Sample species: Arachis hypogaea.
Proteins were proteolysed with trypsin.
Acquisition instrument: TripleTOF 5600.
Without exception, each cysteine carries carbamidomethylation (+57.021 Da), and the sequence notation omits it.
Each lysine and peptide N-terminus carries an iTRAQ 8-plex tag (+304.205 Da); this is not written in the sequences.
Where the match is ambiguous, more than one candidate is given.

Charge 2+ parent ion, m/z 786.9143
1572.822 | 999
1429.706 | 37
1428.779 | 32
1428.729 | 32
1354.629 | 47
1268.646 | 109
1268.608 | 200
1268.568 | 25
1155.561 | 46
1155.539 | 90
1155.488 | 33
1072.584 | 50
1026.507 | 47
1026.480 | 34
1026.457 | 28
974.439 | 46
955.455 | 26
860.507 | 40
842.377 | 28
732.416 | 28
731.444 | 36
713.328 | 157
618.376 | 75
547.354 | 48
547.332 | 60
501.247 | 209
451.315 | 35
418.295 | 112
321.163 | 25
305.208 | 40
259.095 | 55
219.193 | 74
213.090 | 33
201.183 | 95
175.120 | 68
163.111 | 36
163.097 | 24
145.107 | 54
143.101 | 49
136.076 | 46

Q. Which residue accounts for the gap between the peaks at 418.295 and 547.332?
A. It works out to 129.037, which fits glutamate (E) (residue mass 129.043).

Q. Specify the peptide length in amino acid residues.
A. The peptide is 10 residues long.

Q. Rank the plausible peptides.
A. LEAIEPDYYR
Probability: 99%

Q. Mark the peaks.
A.
Y immonium	136.076
y1	175.120
b1	418.295
y3	501.247
b2	547.332
b3	618.376
y5	713.328
y6	842.377
b5	860.507
y7	955.455
y8	1026.480
b7	1072.584
y9	1155.539
precursor	1572.822

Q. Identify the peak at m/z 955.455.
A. Identity of m/z 955.455: y7 - the last 7 residues (IEPDYYR), charge 1+.

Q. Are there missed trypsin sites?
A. There are none.